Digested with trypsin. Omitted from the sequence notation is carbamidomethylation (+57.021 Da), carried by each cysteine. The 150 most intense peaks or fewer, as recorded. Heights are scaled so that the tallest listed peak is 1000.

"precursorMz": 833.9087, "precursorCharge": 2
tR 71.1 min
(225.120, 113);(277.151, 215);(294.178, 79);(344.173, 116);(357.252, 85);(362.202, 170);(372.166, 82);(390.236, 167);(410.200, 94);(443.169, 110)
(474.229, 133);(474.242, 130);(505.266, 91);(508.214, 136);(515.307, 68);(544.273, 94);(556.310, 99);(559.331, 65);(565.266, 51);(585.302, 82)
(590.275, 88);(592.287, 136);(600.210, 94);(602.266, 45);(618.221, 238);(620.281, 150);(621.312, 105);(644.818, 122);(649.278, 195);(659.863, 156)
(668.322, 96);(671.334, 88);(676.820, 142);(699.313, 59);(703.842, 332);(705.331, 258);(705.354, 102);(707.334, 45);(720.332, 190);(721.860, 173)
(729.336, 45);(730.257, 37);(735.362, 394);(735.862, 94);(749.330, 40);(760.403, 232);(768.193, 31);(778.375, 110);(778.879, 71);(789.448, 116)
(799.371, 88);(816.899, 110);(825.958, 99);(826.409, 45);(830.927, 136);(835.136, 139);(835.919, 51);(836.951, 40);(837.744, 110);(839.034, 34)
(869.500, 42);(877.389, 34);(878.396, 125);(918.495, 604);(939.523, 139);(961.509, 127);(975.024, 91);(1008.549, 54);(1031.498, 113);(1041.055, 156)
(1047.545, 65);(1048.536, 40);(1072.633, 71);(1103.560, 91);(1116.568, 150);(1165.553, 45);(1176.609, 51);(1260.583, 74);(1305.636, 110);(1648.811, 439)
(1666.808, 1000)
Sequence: IFTEEEEVMAVIEK [85%]
Modified residues: none | Calculated mass: 1665.8171 Da | Share of listed intensity explained: 25% | Bond coverage: 5 of 13
Annotated peaks: b3 362.202; b5 620.281; y12 2+ 703.842; b6 749.330; y7 789.448; y8 918.495; y9 1047.545; b11-H2O 1260.583; y11 1305.636; precursor 1666.808